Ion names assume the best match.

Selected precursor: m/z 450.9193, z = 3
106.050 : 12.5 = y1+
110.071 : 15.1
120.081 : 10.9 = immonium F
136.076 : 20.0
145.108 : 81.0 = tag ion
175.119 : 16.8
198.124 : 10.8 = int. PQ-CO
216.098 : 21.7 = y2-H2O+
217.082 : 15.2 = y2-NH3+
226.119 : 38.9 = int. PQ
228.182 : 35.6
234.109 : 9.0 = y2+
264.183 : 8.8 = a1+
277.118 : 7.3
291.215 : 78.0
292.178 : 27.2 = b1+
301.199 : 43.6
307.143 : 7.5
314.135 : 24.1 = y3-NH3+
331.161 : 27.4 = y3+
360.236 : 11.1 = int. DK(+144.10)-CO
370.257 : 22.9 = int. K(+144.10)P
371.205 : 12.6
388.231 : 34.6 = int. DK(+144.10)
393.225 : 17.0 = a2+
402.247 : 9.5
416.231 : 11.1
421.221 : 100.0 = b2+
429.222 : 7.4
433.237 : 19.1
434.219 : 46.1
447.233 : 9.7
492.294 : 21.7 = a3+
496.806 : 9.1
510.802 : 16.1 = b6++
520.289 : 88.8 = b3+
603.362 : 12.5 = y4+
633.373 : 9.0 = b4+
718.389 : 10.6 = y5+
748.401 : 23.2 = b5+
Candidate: (+144.10)-FEVIDK(+144.10)PQS (almost certain, 99%)
Modified residues: an iTRAQ 4-plex tag on the N-terminus and an iTRAQ 4-plex tag on K6
Elemental formula: C56[13C]6H99N13[15N]2O18
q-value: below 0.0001
From protein: ATP synthase peripheral stalk subunit F6, mitochondrial (Atp5pf, P97450)
Species: Mus musculus
Neutral mass: 1349.736 Da
Residues the ladder does not order: none

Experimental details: The sample under study is from Mus musculus. Experimental condition: material: sperm; itraq mix: Cmtm4 knockout and wild type. Protein cleavage by trypsin. The measurements were made on Q Exactive.